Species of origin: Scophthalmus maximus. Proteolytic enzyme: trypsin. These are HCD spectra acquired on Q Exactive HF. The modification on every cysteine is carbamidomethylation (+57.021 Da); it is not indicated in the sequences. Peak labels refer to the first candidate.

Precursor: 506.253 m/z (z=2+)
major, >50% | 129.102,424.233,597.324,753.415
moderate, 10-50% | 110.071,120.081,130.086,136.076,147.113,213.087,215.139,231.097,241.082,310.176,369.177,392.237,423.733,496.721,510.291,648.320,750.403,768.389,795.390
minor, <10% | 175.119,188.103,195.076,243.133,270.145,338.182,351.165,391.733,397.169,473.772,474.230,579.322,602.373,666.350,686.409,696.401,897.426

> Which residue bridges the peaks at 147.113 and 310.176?
Gap: 163.063 | Match: tyrosine (Y) | Residue mass: 163.063

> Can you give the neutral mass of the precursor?
M = (m/z − 1.00728) × 2 = 1010.491 Da.

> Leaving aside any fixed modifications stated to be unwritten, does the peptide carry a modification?
No reportable modification.

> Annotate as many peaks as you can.
147.11 → y1 +K
310.18 → y2 +Y
510.29 → y4 +SL
597.32 → y5 +S
753.42 → y7 +GV
129.10 → y1-H2O
130.09 → y1-NH3
241.08 → b2-H2O
397.17 → b4-H2O
231.10 → a2
136.08 → Imm-Y

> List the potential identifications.
EEGVSSLYK
Reliability: 99%
Other contenders: none

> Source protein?
Uncharacterized protein (F2P81_012669, A0A6A4SV33), residues 885 to 893 (other genes whose proteins hold it: 2).